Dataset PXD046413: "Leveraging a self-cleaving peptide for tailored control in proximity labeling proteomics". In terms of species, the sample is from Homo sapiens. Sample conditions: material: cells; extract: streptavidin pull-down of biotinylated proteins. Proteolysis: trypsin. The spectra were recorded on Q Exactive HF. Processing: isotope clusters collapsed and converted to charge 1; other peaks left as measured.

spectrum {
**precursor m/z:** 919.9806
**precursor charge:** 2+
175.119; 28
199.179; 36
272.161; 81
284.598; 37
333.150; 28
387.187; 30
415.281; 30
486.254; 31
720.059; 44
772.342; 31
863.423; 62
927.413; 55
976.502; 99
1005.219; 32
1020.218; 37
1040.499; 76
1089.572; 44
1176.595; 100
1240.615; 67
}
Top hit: TGIVDISILTTGM(ox)SATSR
Confidence: very likely
Calculated mass: 1837.9455 Da
Explained intensity: 53%
Bonds covered: 6 of 17
Protein: DNA replication licensing factor MCM4 (MCM4, P33991)
Position in protein: 778-795
Residues the ladder does not order: T1-I3, V4-D5, S7-I8, T10-S17
Peak assignments: y1 175.119, b3 272.161, b5 486.254, y9-64 863.423, y9 927.413, y10-64 976.502, y10 1040.499, y12 1240.615